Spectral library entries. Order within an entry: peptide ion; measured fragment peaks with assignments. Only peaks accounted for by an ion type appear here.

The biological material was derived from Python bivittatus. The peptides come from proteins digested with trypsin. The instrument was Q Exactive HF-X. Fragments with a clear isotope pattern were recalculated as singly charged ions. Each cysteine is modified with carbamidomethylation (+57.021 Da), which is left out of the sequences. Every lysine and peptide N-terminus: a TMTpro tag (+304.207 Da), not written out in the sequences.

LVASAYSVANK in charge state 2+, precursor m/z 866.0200
418.30 | 100 = b1
305.21 | 74 = tag ion
451.32 | 64 = y1
517.37 | 64 = b2
636.40 | 61 = y3
588.40 | 40 = b3
565.36 | 39 = y2
746.47 | 37 = b5
822.50 | 36 = y5
390.30 | 35 = a1
675.44 | 30 = b4
1077.63 | 25 = b8-H2O
1143.63 | 19 = y8
Probability: 0.99

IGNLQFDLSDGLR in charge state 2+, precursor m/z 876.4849
1751.96 | 100 = p
345.22 | 69 = y3
660.37 | 40 = y6
1334.67 | 22 = y12
418.30 | 19 = b1
175.12 | 16 = y1
1092.60 | 14 = b7
305.21 | 10 = tag ion
390.30 | 10 = a1
589.36 | 9 = b3
830.51 | 8 = b5
1407.74 | 8 = b10
702.45 | 7 = b4
1163.61 | 5 = y10
922.46 | 5 = y8
158.09 | 4 = y1-NH3
1050.52 | 4 = y9
1447.75 | 4 = b11-NH3
775.39 | 3 = y7
1277.65 | 3 = y11
475.32 | 3 = b2
977.57 | 2 = b6
Probability: 0.99